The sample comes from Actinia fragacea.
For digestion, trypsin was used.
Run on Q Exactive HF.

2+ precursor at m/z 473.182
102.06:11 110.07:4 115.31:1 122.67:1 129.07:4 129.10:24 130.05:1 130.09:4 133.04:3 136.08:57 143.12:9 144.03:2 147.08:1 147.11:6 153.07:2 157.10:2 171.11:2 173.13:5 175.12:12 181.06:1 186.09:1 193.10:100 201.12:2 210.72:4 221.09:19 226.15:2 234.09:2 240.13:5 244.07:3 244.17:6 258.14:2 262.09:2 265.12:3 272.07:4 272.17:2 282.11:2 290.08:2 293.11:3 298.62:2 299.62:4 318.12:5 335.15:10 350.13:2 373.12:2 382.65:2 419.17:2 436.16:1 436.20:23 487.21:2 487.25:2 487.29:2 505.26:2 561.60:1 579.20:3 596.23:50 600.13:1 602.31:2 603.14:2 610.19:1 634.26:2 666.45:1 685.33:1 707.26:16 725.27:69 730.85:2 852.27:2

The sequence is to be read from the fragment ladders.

In neutral form, the 2+ precursor at m/z 473.182 has a mass of 944.349 Da.

Start at 19.018 (water plus a proton) and follow the y series from the C-terminus:
y1 175.12: +156.10 = R
y2 335.15: +160.03 = C(+57.02)
y3 436.20: +101.05 = T
y4 596.23: +160.03 = C(+57.02)
y5 725.27: +129.04 = E
Mass difference, last y ion to MH+: 220.09 = a gap consistent with G + Y

b series, read from the N-terminus, starting from a proton (1.007):
b2 221.09: +220.08 = a gap consistent with G + Y
b3 350.13: +129.04 = E

From these steps alone: <220.08>EC(cam)TC(cam)R.

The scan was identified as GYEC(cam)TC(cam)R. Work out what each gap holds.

GY accounts for the 220.08 gap (calc. 220.085).
The whole peptide comes to 944.348 Da, against 944.349 measured.

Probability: 99%
Fragment ions: E immonium = 102.06, C(cam) immonium = 133.04, Y immonium = 136.08, y1+ = 175.12, a2+ = 193.10, b2+ = 221.09, int. C(cam)T-CO = 234.09, int. C(cam)T-H2O = 244.07, int. C(cam)T = 262.09, int. YE-CO = 265.12, int. EC(cam)-H2O = 272.07, int. EC(cam) = 290.08, int. YE = 293.11, y4++ = 298.62, y2-NH3+ = 318.12, y2+ = 335.15, b3+ = 350.13, y3-NH3+ = 419.17, y3+ = 436.20, y4-NH3+ = 579.20, y4+ = 596.23, y5-H2O+ = 707.26, y5+ = 725.27